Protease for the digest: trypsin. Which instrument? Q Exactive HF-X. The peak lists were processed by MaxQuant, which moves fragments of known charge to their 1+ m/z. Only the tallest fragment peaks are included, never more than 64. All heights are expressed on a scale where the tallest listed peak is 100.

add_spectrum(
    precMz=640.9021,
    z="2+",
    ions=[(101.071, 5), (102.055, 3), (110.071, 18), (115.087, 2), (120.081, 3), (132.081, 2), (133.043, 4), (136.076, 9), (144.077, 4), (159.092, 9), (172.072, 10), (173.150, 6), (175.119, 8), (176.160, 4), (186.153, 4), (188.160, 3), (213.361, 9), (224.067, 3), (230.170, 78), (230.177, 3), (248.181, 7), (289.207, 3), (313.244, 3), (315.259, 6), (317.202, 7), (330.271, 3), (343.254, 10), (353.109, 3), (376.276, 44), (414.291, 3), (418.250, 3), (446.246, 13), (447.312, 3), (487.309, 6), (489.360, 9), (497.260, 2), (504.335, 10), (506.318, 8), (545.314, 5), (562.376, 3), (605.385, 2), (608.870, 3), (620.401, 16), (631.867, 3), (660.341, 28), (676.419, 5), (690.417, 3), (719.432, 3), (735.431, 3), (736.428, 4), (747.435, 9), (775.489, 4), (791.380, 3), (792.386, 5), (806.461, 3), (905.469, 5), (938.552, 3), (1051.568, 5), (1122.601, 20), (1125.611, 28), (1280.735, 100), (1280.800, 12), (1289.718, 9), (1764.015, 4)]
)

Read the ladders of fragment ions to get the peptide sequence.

For the precursor at m/z 640.9021 in charge state 2+, the neutral mass is 1279.790 Da.

The y ions, taken from the C-terminus, build up from water plus a proton (19.018):
y1 376.276: +357.258 = K(+229.16)
y3 562.376: +186.100 = a gap that fits S + V (order open)
y4 676.419: +114.043 = N
y5 775.489: +99.070 = V
y6 938.552: +163.063 = Y
Remaining mass between the last y ion and MH+: 342.24 = L/I with the terminal +229.16

b-ion ladder, read starting at the N-terminus, from a single proton (1.007):
b1 343.254: +342.247 = L/I with the terminal +229.16
b2 506.318: +163.064 = Y
b3 605.385: +99.067 = V
b4 719.432: +114.047 = N
b5 806.461: +87.029 = S
From the final b ion to the whole peptide (MH+ minus water): 456.33 = a gap that fits K(+229.16) + V (order open)

Given the precursor mass, the b ion at 806.461 and the y ion at 376.276 break bonds that are 99.07 apart: V

This spectrum was matched to (tmt)-LYVNSVK(tmt), which has a computed mass of 1279.791 Da. The ladders do not distinguish L from I.

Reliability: confident, 99%
Fragment ions: 376.276 = y1 +K(tmt), 562.376 = y3 +SV, 676.419 = y4 +N, 775.489 = y5 +V, 938.552 = y6 +Y, 343.254 = b1 +(tmt)-L, 506.318 = b2 +Y, 605.385 = b3 +V, 719.432 = b4 +N, 806.461 = b5 +S, 315.259 = a1, 1280.800 = parent, 136.076 = imm(Y), 230.170 = intact tag